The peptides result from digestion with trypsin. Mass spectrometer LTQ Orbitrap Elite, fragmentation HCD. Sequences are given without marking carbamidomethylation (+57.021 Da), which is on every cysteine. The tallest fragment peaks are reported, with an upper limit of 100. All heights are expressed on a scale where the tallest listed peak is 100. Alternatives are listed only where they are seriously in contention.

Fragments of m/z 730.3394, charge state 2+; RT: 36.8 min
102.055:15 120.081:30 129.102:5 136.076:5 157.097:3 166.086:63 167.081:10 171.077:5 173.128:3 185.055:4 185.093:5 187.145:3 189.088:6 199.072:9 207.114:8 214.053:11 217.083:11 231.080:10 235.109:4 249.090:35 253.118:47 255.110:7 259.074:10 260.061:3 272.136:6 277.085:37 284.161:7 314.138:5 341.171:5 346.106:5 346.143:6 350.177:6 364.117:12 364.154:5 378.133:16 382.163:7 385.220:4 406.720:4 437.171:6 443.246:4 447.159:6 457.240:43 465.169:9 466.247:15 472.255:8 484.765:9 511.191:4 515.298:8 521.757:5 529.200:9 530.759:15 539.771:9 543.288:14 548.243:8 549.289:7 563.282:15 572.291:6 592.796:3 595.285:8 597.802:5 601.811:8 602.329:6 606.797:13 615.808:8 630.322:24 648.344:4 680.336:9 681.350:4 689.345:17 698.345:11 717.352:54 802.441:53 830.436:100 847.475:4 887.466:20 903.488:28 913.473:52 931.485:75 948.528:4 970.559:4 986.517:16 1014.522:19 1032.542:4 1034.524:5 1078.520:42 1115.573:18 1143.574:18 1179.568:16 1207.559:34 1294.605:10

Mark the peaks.
166.086	y1 +F
253.118	y2 +S
382.163	y3 +E
529.200	y4 +M[Oxidation]
272.136	b2 +DR
385.220	b3 +L
472.255	b4 +S
543.288	b5 +A
630.322	b6 +S
717.352	b7 +S
830.436	b8 +L
931.485	b9 +T
466.247	b9++
1078.520	b10 +M[Oxidation]
539.771	b10++
1207.559	b11 +E
1294.605	b12 +S
235.109	y2-H2O
364.154	y3-H2O
511.191	y4-H2O
255.110	b2-NH3
350.177	b7-H2O++
406.720	b8-H2O++
913.473	b9-H2O
457.240	b9-H2O++
1014.522	b10-CH4SO
530.759	b10-H2O++
595.285	b11-H2O++
515.298	a5
602.329	a6
802.441	a8
903.488	a9
1179.568	a11
698.345	parent-CH4SO++
189.088	internal-ES-CO
199.072	internal-ES-H2O
217.083	internal-ES
231.080	internal-TM[Oxidation]-H2O
249.090	internal-TM[Oxidation]
259.074	internal-M[Oxidation]E-H2O
277.085	internal-M[Oxidation]E
346.106	internal-M[Oxidation]ES-H2O
364.117	internal-M[Oxidation]ES
378.133	internal-TM[Oxidation]E
102.055	E immonium
120.081	F immonium

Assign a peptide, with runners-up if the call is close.
  DRLSASSLTM[Oxidation]ESF (99%)

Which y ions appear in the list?
y1, y2, y3 and y4.

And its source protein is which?
Heterogeneous nuclear ribonucleoprotein U (HNRNPU, Q00839), residues 304 to 316.

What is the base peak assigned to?
The peak at m/z 830.436 comes from b8, that is, the first 8 residues (DRLSASSL), charge 1+.

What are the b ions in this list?
b2, b3, b4, b5, b6, b7, b8, b9, b10, b11 and b12.